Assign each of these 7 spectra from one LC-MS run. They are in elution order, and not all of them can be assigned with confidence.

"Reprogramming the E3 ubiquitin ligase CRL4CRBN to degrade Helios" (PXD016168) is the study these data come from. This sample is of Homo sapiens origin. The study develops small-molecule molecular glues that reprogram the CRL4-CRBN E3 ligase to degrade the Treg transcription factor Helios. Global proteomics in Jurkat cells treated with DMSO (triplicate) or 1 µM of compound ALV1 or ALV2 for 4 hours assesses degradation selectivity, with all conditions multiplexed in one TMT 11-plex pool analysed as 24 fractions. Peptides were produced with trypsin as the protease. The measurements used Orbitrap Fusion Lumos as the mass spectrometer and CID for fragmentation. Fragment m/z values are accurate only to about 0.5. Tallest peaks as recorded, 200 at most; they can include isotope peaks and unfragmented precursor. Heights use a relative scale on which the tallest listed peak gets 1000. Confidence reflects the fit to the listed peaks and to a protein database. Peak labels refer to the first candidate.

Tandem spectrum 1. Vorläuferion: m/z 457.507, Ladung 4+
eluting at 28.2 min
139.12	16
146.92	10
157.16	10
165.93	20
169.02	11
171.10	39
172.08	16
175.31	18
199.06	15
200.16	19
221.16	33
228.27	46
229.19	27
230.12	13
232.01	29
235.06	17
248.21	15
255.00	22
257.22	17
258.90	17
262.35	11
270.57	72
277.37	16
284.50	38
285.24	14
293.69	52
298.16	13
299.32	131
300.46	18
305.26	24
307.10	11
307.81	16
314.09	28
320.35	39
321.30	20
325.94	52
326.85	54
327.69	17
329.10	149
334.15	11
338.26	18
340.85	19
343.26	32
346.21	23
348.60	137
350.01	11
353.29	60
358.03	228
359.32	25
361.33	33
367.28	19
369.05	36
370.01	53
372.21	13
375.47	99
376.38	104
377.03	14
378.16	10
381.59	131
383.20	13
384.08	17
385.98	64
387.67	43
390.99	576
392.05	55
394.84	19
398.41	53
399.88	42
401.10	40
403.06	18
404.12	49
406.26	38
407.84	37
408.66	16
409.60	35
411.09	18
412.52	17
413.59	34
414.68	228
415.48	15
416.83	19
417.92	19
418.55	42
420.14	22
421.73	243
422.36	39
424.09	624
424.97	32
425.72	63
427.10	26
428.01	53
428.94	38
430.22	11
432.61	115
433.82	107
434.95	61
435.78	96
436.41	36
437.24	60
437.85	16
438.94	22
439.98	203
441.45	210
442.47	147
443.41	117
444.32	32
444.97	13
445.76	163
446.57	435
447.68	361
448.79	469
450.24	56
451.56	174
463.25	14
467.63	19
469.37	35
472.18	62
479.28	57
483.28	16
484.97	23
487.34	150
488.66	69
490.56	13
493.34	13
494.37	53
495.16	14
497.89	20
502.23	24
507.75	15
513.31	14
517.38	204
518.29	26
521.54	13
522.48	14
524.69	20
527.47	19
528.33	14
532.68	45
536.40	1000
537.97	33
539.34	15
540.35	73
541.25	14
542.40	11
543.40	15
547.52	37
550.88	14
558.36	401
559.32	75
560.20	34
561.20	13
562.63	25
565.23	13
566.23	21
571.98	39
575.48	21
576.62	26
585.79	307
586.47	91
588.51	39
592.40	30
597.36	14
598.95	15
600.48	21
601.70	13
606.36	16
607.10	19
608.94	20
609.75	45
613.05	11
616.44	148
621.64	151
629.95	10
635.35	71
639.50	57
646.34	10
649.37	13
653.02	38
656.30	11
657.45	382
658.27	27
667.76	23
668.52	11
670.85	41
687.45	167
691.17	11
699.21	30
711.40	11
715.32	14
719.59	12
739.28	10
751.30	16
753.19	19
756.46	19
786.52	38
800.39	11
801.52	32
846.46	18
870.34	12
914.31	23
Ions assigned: 487.34 -> y5, 558.36 -> y6, 657.45 -> y7, 621.64 -> y12 2+, 414.68 -> y12 3+, 586.47 -> b3, 375.47 -> b4 2+, 536.40 -> b7 2+, 358.03 -> b7 3+, 585.79 -> b8 2+, 390.99 -> b8 3+, 424.09 -> b9 3+, 329.10 -> y3 or y7 2+, 559.32 -> y6 isotope, 658.27 -> y7 isotope
Matches: {"K[TMT6plex]LDYGQHVVAGTPGR": "tentative", "[TMT6plex]-KLDYGQHVVAGTPGR": "speculative"}
The doubt is over which residue is modified.

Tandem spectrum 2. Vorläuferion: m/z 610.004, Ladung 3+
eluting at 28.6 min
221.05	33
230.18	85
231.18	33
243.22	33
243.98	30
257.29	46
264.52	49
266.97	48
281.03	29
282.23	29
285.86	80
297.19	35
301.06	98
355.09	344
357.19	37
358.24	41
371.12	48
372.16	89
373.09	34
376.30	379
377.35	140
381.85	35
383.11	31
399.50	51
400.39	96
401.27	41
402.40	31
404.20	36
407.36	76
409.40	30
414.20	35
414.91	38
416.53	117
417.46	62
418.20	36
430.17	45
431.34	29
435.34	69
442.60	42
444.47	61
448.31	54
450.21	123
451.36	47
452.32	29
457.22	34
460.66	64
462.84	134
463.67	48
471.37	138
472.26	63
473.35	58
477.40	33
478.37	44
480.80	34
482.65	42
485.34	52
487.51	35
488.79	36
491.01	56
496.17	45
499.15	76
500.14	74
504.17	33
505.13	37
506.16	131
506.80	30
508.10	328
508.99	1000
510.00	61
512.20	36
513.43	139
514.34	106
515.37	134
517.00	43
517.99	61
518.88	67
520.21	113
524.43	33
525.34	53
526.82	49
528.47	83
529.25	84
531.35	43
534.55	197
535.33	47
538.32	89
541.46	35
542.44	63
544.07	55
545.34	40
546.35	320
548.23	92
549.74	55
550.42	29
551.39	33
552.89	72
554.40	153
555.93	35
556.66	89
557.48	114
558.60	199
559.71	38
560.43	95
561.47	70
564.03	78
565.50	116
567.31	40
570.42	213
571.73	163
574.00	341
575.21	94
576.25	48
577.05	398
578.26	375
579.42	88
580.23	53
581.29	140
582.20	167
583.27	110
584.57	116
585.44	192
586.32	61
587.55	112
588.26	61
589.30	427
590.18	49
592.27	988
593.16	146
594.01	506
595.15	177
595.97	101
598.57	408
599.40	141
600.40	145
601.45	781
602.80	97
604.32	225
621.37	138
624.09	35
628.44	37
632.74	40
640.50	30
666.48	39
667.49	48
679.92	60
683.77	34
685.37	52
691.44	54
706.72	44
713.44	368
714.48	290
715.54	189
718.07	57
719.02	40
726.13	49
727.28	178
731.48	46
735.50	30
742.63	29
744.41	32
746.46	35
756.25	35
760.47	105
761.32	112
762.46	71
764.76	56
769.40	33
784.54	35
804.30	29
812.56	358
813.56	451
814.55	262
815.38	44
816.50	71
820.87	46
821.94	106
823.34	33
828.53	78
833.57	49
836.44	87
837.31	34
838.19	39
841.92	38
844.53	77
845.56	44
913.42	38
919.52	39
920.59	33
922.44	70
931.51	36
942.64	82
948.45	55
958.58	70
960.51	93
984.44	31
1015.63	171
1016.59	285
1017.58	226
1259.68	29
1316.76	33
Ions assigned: 376.30 -> y1, 513.43 -> y2, 600.40 -> y3, 760.47 -> y4, 416.53 -> y5 2+, 1015.63 -> y7, 508.10 -> y7 2+, 372.16 -> b2, 471.37 -> b3, 528.47 -> b4, 585.44 -> b5, 713.44 -> b6, 812.56 -> b7, 534.55 -> b10 2+, 301.06 -> b1 or y3 2+, 377.35 -> y1 isotope, 586.32 -> b5 isotope
Matches: {"[TMT6plex]-AAVGGQVPSAC[Carbamidomethyl]SHK[TMT6plex] as its M+1 isotope": "firm"}
Molecular formula: C72[13C]8H133N21[15N]2O23S; Calculated mass: 1825.9874 Da; Backbone bonds with an ion: 11 of 13; Order not fixed by the main ion series: A1-A2, P8-S9

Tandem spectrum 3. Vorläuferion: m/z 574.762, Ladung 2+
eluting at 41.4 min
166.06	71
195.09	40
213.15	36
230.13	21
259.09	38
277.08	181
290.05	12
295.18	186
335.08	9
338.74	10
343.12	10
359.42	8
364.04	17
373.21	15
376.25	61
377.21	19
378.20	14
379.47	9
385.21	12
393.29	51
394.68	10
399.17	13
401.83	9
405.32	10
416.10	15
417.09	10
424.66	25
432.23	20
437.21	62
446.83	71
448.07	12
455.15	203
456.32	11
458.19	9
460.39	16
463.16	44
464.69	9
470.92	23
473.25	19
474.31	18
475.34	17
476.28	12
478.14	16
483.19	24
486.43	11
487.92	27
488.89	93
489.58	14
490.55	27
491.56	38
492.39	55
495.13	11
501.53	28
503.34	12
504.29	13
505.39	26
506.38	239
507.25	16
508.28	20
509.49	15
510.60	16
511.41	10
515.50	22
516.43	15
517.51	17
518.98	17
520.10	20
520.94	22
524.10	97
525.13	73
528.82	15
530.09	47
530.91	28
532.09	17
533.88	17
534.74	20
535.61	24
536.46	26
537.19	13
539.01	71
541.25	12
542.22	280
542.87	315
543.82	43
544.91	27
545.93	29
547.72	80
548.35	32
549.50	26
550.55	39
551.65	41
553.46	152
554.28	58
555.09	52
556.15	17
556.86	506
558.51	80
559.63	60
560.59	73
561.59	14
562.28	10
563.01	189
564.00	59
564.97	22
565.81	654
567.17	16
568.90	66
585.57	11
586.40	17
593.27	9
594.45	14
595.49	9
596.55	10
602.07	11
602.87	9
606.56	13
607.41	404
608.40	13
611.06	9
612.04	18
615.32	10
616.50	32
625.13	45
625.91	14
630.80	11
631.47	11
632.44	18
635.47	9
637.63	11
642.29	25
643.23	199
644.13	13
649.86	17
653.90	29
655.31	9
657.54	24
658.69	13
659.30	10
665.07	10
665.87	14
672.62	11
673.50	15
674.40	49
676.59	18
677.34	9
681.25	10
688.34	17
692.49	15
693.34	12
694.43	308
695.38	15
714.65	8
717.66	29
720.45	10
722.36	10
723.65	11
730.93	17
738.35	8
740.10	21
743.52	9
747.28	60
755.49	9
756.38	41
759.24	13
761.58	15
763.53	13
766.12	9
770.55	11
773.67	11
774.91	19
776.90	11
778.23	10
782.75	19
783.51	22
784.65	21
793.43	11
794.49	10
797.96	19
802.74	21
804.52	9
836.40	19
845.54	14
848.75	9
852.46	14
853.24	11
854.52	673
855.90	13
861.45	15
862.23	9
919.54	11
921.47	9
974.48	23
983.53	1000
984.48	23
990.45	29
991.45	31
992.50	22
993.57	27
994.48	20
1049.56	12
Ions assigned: 166.06 -> y1, 295.18 -> y2, 455.15 -> y3, 542.22 -> y4, 643.23 -> y5, 756.38 -> y6, 393.29 -> b1, 506.38 -> b2, 607.41 -> b3, 694.43 -> b4, 854.52 -> b5, 983.53 -> b6, 277.08 -> y2-H2O, 437.21 -> y3-H2O, 524.10 -> y4-H2O, 565.81 -> parent-H2O 2+, 456.32 -> y3 isotope, 507.25 -> b2 isotope, 608.40 -> b3 isotope, 644.13 -> y5 isotope, 695.38 -> b4 isotope, 984.48 -> b6 isotope
Matches: {"[TMT6plex]-YITSC[Carbamidomethyl]EM[Oxidation]": "firm"}
Molecular formula: C45[13C]4H78N9[15N]O17S2; Calculated mass: 1147.5092 Da; Backbone bonds with an ion: 6 of 6; Order not fixed by the main ion series: none

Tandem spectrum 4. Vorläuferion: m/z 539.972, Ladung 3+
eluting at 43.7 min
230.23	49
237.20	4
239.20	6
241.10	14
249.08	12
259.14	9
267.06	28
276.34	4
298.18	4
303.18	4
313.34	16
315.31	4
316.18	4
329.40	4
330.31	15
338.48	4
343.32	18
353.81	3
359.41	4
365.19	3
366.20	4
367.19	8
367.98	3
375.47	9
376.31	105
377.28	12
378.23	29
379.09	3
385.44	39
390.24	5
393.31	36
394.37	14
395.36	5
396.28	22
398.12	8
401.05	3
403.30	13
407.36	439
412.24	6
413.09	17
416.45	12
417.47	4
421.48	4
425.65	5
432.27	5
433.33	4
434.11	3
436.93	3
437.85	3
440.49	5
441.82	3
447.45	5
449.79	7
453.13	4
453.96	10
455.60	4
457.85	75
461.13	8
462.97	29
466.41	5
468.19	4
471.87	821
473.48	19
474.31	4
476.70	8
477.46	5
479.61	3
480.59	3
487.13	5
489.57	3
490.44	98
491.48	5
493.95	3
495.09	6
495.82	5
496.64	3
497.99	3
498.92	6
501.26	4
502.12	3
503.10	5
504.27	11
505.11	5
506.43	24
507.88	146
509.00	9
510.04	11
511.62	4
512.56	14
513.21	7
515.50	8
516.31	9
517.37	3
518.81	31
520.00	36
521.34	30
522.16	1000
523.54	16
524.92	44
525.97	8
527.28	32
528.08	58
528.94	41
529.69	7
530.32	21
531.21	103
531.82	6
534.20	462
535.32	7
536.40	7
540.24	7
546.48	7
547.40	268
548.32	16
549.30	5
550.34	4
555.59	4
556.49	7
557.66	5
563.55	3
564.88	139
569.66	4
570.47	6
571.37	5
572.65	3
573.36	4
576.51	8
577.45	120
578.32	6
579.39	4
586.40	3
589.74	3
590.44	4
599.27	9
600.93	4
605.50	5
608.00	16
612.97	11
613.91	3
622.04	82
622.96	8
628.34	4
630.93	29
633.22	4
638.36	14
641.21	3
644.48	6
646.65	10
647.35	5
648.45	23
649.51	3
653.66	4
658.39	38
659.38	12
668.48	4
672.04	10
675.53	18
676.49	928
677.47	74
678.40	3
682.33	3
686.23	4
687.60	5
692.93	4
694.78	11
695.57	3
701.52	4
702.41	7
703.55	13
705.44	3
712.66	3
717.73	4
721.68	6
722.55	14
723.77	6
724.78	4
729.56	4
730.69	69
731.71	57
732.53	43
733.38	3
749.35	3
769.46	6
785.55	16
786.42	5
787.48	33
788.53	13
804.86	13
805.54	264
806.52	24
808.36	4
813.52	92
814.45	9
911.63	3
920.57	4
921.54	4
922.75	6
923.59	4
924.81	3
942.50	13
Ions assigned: 376.31 -> y1, 490.44 -> y2, 547.40 -> y3, 805.54 -> y5, 521.34 -> y7 2+, 506.43 -> b2, 577.45 -> b3, 813.52 -> b5, 407.36 -> b5 2+, 564.88 -> b8 2+, 622.04 -> b9 2+, 787.48 -> y5-H2O, 471.87 -> y6 2+ or b6 2+, 676.49 -> y4 or b4, 534.20 -> parent-H2O 3+, 377.28 -> y1 isotope, 491.48 -> y2 isotope, 548.32 -> y3 isotope, 578.32 -> b3 isotope, 788.53 -> y5-H2O isotope, 806.52 -> y5 isotope, 814.45 -> b5 isotope
Matches: {"[TMT6plex]-LYAVHQ[Deamidated]EGNK[TMT6plex]": "tentative", "[TMT6plex]-LYAVHQEGN[Deamidated]K[TMT6plex]": "speculative"}
The doubt is over which residue is modified.

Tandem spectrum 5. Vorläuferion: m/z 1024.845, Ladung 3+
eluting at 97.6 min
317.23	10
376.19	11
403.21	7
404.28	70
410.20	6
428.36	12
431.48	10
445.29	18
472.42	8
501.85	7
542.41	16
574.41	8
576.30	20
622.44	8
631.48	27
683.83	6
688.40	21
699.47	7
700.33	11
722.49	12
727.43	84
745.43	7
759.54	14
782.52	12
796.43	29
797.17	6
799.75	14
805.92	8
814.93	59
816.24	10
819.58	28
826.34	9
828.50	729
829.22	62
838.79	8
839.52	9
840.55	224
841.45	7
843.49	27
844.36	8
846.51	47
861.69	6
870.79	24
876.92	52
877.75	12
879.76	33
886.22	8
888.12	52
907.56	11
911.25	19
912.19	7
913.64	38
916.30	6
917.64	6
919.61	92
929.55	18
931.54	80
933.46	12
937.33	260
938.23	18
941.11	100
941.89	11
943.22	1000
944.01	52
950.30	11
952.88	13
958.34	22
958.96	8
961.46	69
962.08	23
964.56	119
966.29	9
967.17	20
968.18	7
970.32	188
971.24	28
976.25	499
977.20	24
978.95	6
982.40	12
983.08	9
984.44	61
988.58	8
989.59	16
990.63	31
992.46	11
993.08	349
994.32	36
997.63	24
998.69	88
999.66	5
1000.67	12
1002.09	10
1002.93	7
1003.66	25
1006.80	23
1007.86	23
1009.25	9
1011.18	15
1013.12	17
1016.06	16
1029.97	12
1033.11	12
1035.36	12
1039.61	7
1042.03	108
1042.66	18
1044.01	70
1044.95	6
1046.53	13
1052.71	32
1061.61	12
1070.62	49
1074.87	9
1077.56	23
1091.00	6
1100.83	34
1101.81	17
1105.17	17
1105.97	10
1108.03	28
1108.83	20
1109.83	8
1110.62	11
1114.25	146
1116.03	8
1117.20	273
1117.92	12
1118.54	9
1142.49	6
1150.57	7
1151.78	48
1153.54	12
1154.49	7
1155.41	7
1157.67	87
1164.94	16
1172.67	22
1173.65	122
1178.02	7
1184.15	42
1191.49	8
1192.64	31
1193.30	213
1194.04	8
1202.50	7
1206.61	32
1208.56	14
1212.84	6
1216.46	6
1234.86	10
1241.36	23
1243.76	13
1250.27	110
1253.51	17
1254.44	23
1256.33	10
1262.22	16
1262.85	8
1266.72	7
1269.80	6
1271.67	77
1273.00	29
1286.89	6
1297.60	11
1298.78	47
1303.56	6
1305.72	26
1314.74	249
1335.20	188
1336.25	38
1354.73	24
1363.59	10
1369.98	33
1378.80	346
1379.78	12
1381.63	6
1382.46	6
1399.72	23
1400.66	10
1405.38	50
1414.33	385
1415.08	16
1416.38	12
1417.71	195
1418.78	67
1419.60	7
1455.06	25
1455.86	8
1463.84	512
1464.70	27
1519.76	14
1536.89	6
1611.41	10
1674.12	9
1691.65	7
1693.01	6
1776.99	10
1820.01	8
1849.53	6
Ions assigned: 688.40 -> y6, 846.51 -> y8, 990.63 -> y10, 1077.56 -> y11, 1192.64 -> y12, 1417.71 -> y14, 888.12 -> y15 2+, 961.46 -> y16 2+, 1117.20 -> y19 2+, 1173.65 -> y20 2+, 1335.20 -> y23 2+, 404.28 -> b2, 727.43 -> b5, 840.55 -> b6, 937.33 -> b7, 1052.71 -> b8, 1151.78 -> b9, 1298.78 -> b10, 828.50 -> b11 2+, 941.11 -> b13 2+, 998.69 -> b14 2+, 1042.03 -> b15 2+, 1070.62 -> b16 2+, 1114.25 -> b17 2+, 1157.67 -> b18 2+, 1193.30 -> b19 2+, 1250.27 -> b20 2+, 1314.74 -> b21 2+, 1414.33 -> b23 2+, 1463.84 -> b24 2+, 919.61 -> b7-H2O, 1378.80 -> y24 2+ or b22 2+, 841.45 -> b6 isotope, 938.23 -> b7 isotope, 1418.78 -> y14 isotope
Matches: {"[TMT6plex]-SSPPELPDVM[Oxidation]K[TMT6plex]PQDSGSSANEQAVQ": "firm"}
Molecular formula: C123[13C]8H212N32[15N]2O48S; Calculated mass: 3071.5123 Da; Backbone bonds with an ion: 19 of 24; Order not fixed by the main ion series: S1-S2, P3-E5, P12-Q13, Q22-A23

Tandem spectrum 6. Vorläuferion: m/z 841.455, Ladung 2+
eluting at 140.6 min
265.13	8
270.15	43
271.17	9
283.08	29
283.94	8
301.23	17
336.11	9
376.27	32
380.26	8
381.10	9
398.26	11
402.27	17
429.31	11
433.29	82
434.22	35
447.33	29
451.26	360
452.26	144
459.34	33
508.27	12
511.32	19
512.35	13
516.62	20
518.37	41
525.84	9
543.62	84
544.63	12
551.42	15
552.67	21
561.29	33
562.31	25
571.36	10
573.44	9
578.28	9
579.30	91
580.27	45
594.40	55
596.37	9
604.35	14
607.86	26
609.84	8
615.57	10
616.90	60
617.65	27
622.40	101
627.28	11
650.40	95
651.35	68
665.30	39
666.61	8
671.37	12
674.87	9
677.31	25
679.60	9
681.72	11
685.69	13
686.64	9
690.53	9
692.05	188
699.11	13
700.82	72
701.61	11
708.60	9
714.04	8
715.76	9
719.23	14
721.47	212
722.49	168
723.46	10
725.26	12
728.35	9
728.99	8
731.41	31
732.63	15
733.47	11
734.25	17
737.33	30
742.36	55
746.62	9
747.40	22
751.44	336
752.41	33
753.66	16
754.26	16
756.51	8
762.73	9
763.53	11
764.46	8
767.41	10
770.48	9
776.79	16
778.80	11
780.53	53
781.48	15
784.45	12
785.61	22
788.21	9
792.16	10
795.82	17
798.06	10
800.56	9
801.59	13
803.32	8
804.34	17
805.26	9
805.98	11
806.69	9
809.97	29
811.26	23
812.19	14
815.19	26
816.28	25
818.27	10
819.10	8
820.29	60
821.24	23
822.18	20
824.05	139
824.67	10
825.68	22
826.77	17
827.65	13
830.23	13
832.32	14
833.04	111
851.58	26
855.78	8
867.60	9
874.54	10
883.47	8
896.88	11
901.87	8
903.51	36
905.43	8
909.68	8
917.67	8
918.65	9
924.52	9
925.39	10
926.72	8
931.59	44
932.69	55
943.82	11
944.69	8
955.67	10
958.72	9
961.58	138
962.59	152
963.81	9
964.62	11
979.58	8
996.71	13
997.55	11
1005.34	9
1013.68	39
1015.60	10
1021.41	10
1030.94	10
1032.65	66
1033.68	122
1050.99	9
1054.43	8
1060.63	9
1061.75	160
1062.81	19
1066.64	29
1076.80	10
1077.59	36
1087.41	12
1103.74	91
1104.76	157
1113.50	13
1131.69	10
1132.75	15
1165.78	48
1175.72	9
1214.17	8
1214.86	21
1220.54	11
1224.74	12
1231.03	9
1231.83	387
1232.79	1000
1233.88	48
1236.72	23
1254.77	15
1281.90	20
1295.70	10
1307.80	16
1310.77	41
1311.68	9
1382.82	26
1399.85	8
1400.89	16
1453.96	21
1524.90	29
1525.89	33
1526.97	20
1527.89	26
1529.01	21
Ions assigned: 283.08 -> y2, 451.26 -> y4, 579.30 -> y5, 751.44 -> y7, 961.58 -> y9, 721.47 -> b5, 931.59 -> b7, 1103.74 -> b9, 1231.83 -> b10, 433.29 -> y4-H2O, 561.29 -> y5-H2O, 1310.77 -> b11-H2O, 1382.82 -> b12-NH3, 622.40 -> a4, 650.40 -> y6 or b4, 452.26 -> y4 isotope, 580.27 -> y5 isotope, 752.41 -> y7 isotope, 1311.68 -> b11-H2O isotope
Matches: {"[TMT6plex]-ASYVAPLTAQPATY": "good"}
Molecular formula: C75[13C]4H121N16[15N]O23; Calculated mass: 1680.8926 Da; Backbone bonds with an ion: 5 of 13; Order not fixed by the main ion series: A1-A5, P6-L7, T8-A9, P11-A12, T13-Y14

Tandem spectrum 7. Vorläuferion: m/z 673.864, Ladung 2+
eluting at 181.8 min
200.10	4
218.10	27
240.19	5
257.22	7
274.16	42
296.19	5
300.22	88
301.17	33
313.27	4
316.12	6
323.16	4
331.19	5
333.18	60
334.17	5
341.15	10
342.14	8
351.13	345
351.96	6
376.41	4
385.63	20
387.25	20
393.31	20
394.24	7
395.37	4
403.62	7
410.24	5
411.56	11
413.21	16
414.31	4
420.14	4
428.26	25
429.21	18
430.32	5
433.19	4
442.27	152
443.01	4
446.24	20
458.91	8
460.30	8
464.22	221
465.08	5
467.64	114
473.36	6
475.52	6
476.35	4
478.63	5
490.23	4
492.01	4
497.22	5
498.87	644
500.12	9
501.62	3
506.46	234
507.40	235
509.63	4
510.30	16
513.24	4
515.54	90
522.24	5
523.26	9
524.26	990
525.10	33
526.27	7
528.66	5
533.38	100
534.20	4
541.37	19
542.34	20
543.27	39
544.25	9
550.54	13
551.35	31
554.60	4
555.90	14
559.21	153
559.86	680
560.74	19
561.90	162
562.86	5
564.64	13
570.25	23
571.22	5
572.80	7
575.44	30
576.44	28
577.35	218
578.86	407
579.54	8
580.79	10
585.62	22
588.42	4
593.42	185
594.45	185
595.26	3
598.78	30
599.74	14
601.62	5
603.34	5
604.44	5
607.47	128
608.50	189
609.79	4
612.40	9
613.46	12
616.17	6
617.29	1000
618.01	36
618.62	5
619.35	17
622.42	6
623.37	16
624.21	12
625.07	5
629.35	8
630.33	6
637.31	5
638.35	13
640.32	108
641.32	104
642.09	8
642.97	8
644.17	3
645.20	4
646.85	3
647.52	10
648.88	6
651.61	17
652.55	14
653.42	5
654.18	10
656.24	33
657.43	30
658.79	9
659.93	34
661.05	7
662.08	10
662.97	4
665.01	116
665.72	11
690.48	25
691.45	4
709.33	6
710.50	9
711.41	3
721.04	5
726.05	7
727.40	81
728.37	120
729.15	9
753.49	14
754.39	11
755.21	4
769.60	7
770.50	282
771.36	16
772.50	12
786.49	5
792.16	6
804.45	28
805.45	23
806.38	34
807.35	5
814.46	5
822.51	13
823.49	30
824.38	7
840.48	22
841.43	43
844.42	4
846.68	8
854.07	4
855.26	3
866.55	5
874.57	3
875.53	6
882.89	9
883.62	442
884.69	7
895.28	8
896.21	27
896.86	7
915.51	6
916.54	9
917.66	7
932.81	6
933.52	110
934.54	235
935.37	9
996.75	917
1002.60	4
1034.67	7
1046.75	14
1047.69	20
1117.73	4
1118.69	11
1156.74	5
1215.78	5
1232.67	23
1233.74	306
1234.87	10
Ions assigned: 351.13 -> y3, 464.22 -> y4, 577.35 -> y5, 690.48 -> y6, 804.45 -> y7, 543.27 -> b3, 657.43 -> b4, 770.50 -> b5, 883.62 -> b6, 996.75 -> b7, 333.18 -> y3-H2O, 446.24 -> y4-H2O, 559.21 -> y5-H2O, 640.32 -> b4-NH3, 515.54 -> a3, 665.01 -> parent-H2O 2+, 351.96 -> y3 isotope, 465.08 -> y4 isotope, 544.25 -> b3 isotope, 691.45 -> y6 isotope, 771.36 -> b5 isotope, 884.69 -> b6 isotope
Matches: {"[TMT6plex]-AEINILLC[Carbamidomethyl]GD": "firm"}
Molecular formula: C55[13C]4H100N13[15N]O19S; Calculated mass: 1345.7114 Da; Backbone bonds with an ion: 5 of 9; Order not fixed by the main ion series: A1-I3, C8-D10